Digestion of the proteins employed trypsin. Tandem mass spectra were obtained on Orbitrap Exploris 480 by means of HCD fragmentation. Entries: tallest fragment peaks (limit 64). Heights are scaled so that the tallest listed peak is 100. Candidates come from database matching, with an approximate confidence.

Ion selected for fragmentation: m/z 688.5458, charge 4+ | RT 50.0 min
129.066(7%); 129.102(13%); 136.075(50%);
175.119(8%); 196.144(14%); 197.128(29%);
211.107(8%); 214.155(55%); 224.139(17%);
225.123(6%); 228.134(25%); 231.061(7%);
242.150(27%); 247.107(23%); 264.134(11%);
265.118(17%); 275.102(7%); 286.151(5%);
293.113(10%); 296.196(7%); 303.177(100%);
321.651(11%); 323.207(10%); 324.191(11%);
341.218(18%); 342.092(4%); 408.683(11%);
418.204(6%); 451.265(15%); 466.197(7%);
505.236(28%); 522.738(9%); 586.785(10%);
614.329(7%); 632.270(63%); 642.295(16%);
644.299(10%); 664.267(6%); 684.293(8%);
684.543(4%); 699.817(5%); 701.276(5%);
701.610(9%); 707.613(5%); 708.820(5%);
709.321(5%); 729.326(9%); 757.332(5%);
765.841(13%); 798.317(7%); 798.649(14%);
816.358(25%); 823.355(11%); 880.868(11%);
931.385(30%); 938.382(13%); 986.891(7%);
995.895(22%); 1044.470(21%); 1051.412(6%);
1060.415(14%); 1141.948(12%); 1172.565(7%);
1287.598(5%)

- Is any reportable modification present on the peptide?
  No.

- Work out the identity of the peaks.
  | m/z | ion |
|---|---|
| 175.119 | y1+ |
| 303.177 | y2+ |
| 418.204 | y3+ |
| 505.236 | y4+ |
| 642.295 | y5+ |
| 321.651 | y5++ |
| 729.326 | y6+ |
| 816.358 | y7+ |
| 408.683 | y7++ |
| 931.385 | y8+ |
| 466.197 | y8++ |
| 1044.470 | y9+ |
| 522.738 | y9++ |
| 1172.565 | y10+ |
| 586.785 | y10++ |
| 1287.598 | y11+ |
| 644.299 | y11++ |
| 708.820 | y12++ |
| 765.841 | y13++ |
| 823.355 | y14++ |
| 880.868 | y15++ |
| 938.382 | y16++ |
| 995.895 | y17++ |
| 664.267 | y17+++ |
| 1060.415 | y18++ |
| 1141.948 | y19++ |
| 242.150 | b2+ |
| 341.218 | b3+ |
| 286.151 | y2-NH3+ |
| 699.817 | y12-H2O++ |
| 757.332 | y13-NH3++ |
| 986.891 | y17-H2O++ |
| 1051.412 | y18-H2O++ |
| 224.139 | b2-H2O+ |
| 225.123 | b2-NH3+ |
| 323.207 | b3-H2O+ |
| 324.191 | b3-NH3+ |
| 451.265 | b4-H2O+ |
| 614.329 | b5-H2O+ |
| 214.155 | a2+ |
| 684.293 | precursor-NH3++++ |
| 228.134 | int(VQ) |
| 231.061 | int(DD) |
| 265.118 | int(YE-CO) |
| 275.102 | int(YE-H2O) |
| 293.113 | int(YE) |
| 136.075 | imm Y |
| 684.543 | precursor-NH3++++ iso1 |
| 709.321 | y12++ iso1 |

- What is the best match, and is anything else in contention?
  QLVQYEDDDDNEDKLDSSHSDQR (secure)

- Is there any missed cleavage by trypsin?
  After K14; 1 in total.